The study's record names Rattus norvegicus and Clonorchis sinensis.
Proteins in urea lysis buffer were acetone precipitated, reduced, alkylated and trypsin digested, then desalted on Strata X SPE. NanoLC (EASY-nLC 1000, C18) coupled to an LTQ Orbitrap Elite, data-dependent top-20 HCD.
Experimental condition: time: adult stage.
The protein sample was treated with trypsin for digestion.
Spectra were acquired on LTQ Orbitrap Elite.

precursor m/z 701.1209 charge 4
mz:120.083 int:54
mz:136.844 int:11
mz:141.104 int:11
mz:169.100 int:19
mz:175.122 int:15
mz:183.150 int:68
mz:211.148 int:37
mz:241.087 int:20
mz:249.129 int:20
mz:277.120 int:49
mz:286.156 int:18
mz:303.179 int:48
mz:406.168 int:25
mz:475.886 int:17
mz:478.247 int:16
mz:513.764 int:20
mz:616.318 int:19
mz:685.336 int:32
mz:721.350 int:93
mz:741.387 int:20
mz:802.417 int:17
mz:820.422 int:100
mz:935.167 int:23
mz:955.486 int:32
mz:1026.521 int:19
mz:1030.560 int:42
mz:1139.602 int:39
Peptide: APLSKDEVDALFEELNPLVSTTEQR, 0.90
Theoretical neutral mass: 2800.4131 Da
Error: +14.8 ppm
Explained intensity: 86%
Cleavages seen: 10 of 24
Source protein: Myoglobin (CSKR_112293, Q8T6J8)
Residues: 2-26
Protein's organism: Clonorchis sinensis
Observed mass: 2800.454 Da
Stretches of unproven order: A1-P2, L3-E7, V8-D9, F12-N16, P17-L18, S20-E23
Annotated peaks: 120.083 -> F immonium, 141.104 -> a2, 169.100 -> b2, 175.122 -> y1, 183.150 -> internal-PL-CO, 211.148 -> internal-PL, 277.120 -> internal-FE, 286.156 -> y2-NH3, 303.179 -> y2, 406.168 -> internal-FEE, 478.247 -> b9++, 513.764 -> b10++, 616.318 -> y5-H2O, 721.350 -> y6, 741.387 -> b7, 802.417 -> y7-H2O, 820.422 -> y7, 955.486 -> b9, 1026.521 -> b10, 1030.560 -> y9, 1139.602 -> b11